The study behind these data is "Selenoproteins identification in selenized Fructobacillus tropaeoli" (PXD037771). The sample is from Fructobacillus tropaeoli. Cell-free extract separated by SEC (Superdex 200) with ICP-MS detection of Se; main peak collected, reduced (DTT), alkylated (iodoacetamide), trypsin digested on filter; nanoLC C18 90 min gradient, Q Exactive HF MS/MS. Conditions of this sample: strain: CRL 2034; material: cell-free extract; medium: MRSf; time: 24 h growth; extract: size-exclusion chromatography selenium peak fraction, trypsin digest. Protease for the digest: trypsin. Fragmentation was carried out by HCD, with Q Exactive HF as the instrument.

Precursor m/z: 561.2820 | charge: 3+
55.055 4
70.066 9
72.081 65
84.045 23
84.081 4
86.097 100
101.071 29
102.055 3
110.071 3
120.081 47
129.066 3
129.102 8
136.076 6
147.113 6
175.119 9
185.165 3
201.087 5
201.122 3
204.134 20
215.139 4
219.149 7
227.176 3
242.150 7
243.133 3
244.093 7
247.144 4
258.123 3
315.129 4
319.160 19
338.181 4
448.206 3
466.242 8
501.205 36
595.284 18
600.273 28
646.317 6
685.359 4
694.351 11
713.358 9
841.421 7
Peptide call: RDNDVLQFVEQYR, 0.99
Chemical formula: C73H112N22O24; Theoretical neutral mass: 1680.8220 Da; Mass error: +1.3 ppm; Cleavages seen: 9 of 12; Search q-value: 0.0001; Protein: Glutamate--tRNA ligase (gltX, A0ABM9N0E0); Position in protein: 264-276; Protein's organism: Fructobacillus tropaeoli; Measured neutral mass: 1680.824 Da
Peak annotations: {"72.081": "Imm-V", "84.045": "Imm-E-H2O", "86.097": "Imm-L/I", "101.071": "Imm-Q", "102.055": "Imm-E", "120.081": "Imm-F", "136.076": "Imm-Y", "175.119": "y1", "219.149": "int. FV-CO", "242.150": "int. LQ", "247.144": "int. FV", "338.181": "y2", "466.242": "y3", "501.205": "b4", "595.284": "y4", "600.273": "b5", "685.359": "a6", "694.351": "y5", "713.358": "b6", "841.421": "b7"}